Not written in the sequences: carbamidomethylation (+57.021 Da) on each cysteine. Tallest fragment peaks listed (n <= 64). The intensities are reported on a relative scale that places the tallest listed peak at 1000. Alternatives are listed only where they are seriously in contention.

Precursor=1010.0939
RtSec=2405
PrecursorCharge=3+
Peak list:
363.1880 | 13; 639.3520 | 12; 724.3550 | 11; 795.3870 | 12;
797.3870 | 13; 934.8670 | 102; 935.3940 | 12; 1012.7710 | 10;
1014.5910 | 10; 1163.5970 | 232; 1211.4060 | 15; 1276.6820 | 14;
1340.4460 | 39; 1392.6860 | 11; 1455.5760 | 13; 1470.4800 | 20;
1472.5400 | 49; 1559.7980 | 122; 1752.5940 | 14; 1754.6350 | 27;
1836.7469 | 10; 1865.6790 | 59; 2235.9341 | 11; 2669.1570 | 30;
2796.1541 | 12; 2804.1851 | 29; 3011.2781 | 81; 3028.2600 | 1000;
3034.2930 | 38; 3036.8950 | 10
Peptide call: SHCIAEVENDEM[Oxidation]PADLPSLAADFVESK plus a calcium ion in place of two protons (+37.947 Da), site not determined (confidence 35%) or SH[Oxidation]CIAEVENDEMPADLPSLAADFVESK with a calcium ion in place of two protons (+37.947 Da); the site is not settled (confidence 5%)
Same sequence; the site is what is uncertain.
Precursor neutral mass: 3027.260 Da
Fragment annotation under the best match:
y3	363.1880
y6	724.3550
y7	795.3870
y11	1163.5970
y12	1276.6820
y15	1559.7980
b15	1752.5940
b16	1865.6790
y25	2804.1851

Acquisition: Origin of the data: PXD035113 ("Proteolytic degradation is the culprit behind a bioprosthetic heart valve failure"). Sample from Homo sapiens. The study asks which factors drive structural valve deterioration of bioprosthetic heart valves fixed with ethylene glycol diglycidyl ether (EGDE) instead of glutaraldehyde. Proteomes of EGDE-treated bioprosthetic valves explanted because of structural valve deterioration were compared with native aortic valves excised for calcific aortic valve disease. The digest was prepared with trypsin. Instrument = maXis.